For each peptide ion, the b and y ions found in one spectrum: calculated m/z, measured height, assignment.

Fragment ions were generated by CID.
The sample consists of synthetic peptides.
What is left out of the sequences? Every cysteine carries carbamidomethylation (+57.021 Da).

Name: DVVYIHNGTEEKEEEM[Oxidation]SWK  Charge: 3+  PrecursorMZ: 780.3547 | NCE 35
1257.575 : 58 = b11
1211.525 : 19 = y9
1128.532 : 58 = b10
1096.976 : 38 = b18^2
1082.482 : 58 = y8
1062.981 : 269 = y17^2
1013.447 : 999 = y16^2
1003.936 : 58 = b17^2
999.489 : 19 = b9
954.387 : 115 = y7
931.915 : 346 = y15^2
886.902 : 58 = b15^2
875.373 : 480 = y14^2
841.420 : 38 = b7
825.345 : 77 = y6
822.381 : 38 = b14^2
806.843 : 250 = y13^2
757.860 : 96 = b13^2
749.822 : 38 = y12^2
727.377 : 115 = b6
721.311 : 77 = y11^2
696.302 : 77 = y5
693.338 : 38 = b12^2
670.787 : 58 = y10^2
629.291 : 58 = b11^2
606.266 : 96 = y9^2
590.318 : 38 = b5
567.260 : 77 = y4
541.745 : 38 = y8^2
477.234 : 96 = b4
449.725 : 19 = b8^2
420.224 : 19 = y3
333.192 : 38 = y2
314.171 : 115 = b3
284.133 : 38 = y4^2

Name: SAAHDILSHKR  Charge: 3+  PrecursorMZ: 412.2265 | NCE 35
868.500 : 50 = y7
795.400 : 20 = b8
753.473 : 30 = y6
708.367 : 30 = b7
640.389 : 60 = y5
595.283 : 90 = b6
574.320 : 90 = y10^2
538.802 : 999 = y9^2
530.780 : 120 = b10^2
527.305 : 210 = y4
503.283 : 869 = y8^2
482.199 : 210 = b5
466.733 : 300 = b9^2
440.273 : 110 = y3
434.754 : 170 = y7^2
398.203 : 160 = b8^2
377.240 : 260 = y6^2
367.172 : 60 = b4
354.687 : 40 = b7^2
320.698 : 70 = y5^2
303.214 : 90 = y2
298.145 : 20 = b6^2
264.156 : 110 = y4^2
241.603 : 20 = b5^2
230.114 : 100 = b3
220.640 : 80 = y3^2
175.119 : 200 = y1
159.076 : 140 = b2

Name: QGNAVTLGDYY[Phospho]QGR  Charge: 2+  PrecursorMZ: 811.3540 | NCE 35
1322.578 : 40 = y11
1262.509 : 10 = b11
1251.541 : 100 = y10
1152.472 : 969 = y9
1051.424 : 360 = y8
1019.479 : 30 = b10
938.340 : 999 = y7
881.319 : 150 = y6
856.416 : 50 = b9
766.292 : 210 = y5
747.325 : 170 = y13^2
741.389 : 60 = b8
718.814 : 70 = y12^2
684.367 : 70 = b7
661.792 : 20 = y11^2
626.274 : 30 = y10^2
603.229 : 160 = y4
576.740 : 20 = y9^2
571.283 : 30 = b6
526.216 : 20 = y8^2
470.236 : 70 = b5
371.167 : 40 = b4
360.199 : 50 = y3
300.130 : 20 = b3

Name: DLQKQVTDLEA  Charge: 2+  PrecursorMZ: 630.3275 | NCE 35
1041.557 : 200 = b9
928.473 : 110 = b8
903.478 : 20 = y8
813.446 : 110 = b7
775.383 : 20 = y7
712.399 : 160 = b6
647.325 : 20 = y6
613.330 : 80 = b5
585.804 : 999 = b10^2
572.814 : 50 = y10^2
548.256 : 120 = y5
521.282 : 160 = b9^2
516.272 : 40 = y9^2
485.272 : 30 = b4
464.740 : 30 = b8^2
447.209 : 60 = y4
357.177 : 20 = b3
332.182 : 30 = y3
229.118 : 20 = b2
219.098 : 30 = y2

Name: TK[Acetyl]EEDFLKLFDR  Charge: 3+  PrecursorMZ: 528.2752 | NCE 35
905.425 : 40 = b7
792.341 : 30 = b6
741.385 : 120 = y11^2
704.853 : 190 = b11^2
678.393 : 50 = y5
656.333 : 999 = y10^2
647.340 : 200 = b10^2
645.273 : 60 = b5
591.811 : 90 = y9^2
573.806 : 20 = b9^2
550.298 : 130 = y4
469.777 : 190 = y7^2
437.214 : 70 = y3
401.203 : 40 = b3
396.674 : 10 = b6^2
339.700 : 60 = y5^2
290.146 : 20 = y2
272.160 : 110 = b2
175.119 : 80 = y1

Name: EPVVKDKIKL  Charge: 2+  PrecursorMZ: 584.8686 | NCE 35
1039.687 : 204 = y9
942.635 : 45 = y8
909.540 : 68 = b8
843.566 : 45 = y7
796.456 : 45 = b7
744.498 : 159 = y6
668.361 : 45 = b6
616.403 : 91 = y5
553.334 : 136 = b5
520.347 : 749 = y9^2
519.321 : 999 = b9^2
501.376 : 386 = y4
471.821 : 159 = y8^2
455.274 : 91 = b8^2
425.239 : 23 = b4
422.287 : 45 = y7^2
373.281 : 68 = y3
326.171 : 23 = b3
260.197 : 136 = y2

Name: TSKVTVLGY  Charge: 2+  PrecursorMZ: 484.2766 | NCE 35
866.498 : 30 = y8
786.472 : 529 = b8
779.466 : 230 = y7
729.451 : 999 = b7
651.371 : 100 = y6
616.366 : 420 = b6
552.303 : 90 = y5
517.298 : 180 = b5
451.255 : 160 = y4
416.250 : 110 = b4
393.740 : 60 = b8^2
365.229 : 20 = b7^2
352.187 : 370 = y3
317.182 : 60 = b3
239.103 : 729 = y2
189.087 : 70 = b2
182.081 : 390 = y1

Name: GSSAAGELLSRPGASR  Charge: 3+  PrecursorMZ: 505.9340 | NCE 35
1029.532 : 38 = b11
873.431 : 38 = b10
786.399 : 51 = b9
686.371 : 202 = y14^2
673.315 : 38 = b8
671.341 : 13 = b15^2
643.363 : 152 = y6
627.826 : 25 = b14^2
607.336 : 266 = y12^2
571.817 : 645 = y11^2
563.796 : 25 = b12^2
543.307 : 51 = y10^2
515.270 : 354 = b11^2
487.262 : 999 = y5
478.785 : 101 = y9^2
431.188 : 25 = b6
422.243 : 76 = y8^2
390.210 : 25 = y4
374.167 : 76 = b5
365.701 : 114 = y7^2
322.185 : 89 = y6^2
303.130 : 13 = b4
244.135 : 114 = y5^2

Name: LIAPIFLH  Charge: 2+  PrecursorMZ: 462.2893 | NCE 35
810.487 : 10 = y7
697.403 : 999 = y6
626.366 : 450 = y5
349.205 : 160 = y6^2
313.687 : 40 = y5^2
298.213 : 230 = b3
227.175 : 450 = b2

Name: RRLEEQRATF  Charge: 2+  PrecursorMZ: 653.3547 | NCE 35
1149.601 : 63 = y9
993.500 : 190 = y8
880.416 : 89 = y7
812.437 : 13 = b6
751.373 : 303 = y6
684.379 : 253 = b5
622.331 : 961 = y5
575.304 : 999 = y9^2
570.815 : 303 = b9^2
555.336 : 266 = b4
520.291 : 114 = b8^2
497.254 : 25 = y8^2
494.272 : 51 = y4
484.773 : 215 = b7^2
440.712 : 38 = y7^2
426.294 : 215 = b3
313.210 : 38 = b2
267.134 : 13 = y2